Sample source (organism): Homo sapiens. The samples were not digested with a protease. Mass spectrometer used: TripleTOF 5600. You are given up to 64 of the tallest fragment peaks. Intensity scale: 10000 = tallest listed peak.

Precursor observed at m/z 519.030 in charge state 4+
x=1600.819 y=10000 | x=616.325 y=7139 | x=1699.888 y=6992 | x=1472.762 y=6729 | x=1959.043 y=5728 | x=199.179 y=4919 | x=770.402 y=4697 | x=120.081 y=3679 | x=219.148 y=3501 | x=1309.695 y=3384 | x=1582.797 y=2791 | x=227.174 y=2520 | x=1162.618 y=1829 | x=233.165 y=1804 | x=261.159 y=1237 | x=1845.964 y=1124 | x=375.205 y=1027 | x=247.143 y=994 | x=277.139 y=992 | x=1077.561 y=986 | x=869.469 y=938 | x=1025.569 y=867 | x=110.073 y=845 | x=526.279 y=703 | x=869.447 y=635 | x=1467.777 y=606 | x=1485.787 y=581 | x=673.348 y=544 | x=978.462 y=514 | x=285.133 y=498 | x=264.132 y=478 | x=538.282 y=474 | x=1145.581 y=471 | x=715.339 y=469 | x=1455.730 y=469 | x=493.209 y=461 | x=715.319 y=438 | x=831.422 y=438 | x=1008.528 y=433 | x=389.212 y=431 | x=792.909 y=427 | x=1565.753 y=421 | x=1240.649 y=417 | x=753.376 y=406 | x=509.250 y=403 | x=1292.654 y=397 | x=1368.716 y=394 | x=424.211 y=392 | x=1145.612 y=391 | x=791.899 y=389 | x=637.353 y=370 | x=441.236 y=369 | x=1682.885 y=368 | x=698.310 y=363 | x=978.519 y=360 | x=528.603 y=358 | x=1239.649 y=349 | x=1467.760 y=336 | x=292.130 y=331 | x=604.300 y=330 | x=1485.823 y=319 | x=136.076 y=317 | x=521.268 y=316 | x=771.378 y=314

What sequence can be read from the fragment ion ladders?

The precursor ion (m/z 519.030, charge 4+) has a neutral mass of 2072.091 Da.

y ladder, starting at 19.018 for water plus a proton, read from the C-terminus:
y(n) 389.212: +370.194 = unidentified residues
y(n) 526.279: +137.067 = H
y(n) 673.348: +147.069 = F
y(n) 770.402: +97.054 = P
y(n) 869.469: +99.067 = V
y(n) 1025.569: +156.100 = R
y(n) 1162.618: +137.049 = H
y(n) 1309.695: +147.077 = F
y(n) 1472.762: +163.067 = Y
y(n) 1600.819: +128.057 = Q
y(n) 1699.888: +99.069 = V
The last y ion falls 373.21 short of MH+, which corresponds to unidentified residues

What the steps support is <373.21>VQYFHRVPFH<370.194>; they leave the rest open.

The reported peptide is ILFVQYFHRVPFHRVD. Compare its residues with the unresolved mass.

The gap of 373.21 is ILF, calculated 373.237.
The gap of 370.194 is RVD, calculated 370.196.
Total: 2072.111 Da calculated, 2072.091 Da from the precursor.

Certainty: 0.99
Peaks accounted for: 1600.819: y12; 616.325: y14+++; 1699.888: y13; 1472.762: y11; 199.179: a2; 770.402: y6; 120.081: imm(F); 219.148: FV-CO internal; 1309.695: y10; 1582.797: y12-H2O; 227.174: b2; 1162.618: y9; 233.165: LF-CO internal; 261.159: LF internal; 375.205: FVQ internal; 247.143: FV internal; 869.469: y7; 1025.569: y8; 110.073: imm(H); 526.279: y4; 673.348: y5; 285.133: FH internal; 264.132: QY-CO internal; 1455.730: y11-NH3; 1008.528: y8-NH3; 389.212: y3; 753.376: y6-NH3; 509.250: y4-NH3; 1292.654: y10-NH3; 791.899: y12-H2O++; 637.353: PFHRV internal; 441.236: FHR internal; 1682.885: y13-NH3; 292.130: QY internal; 604.300: YFHR internal; 136.076: imm(Y)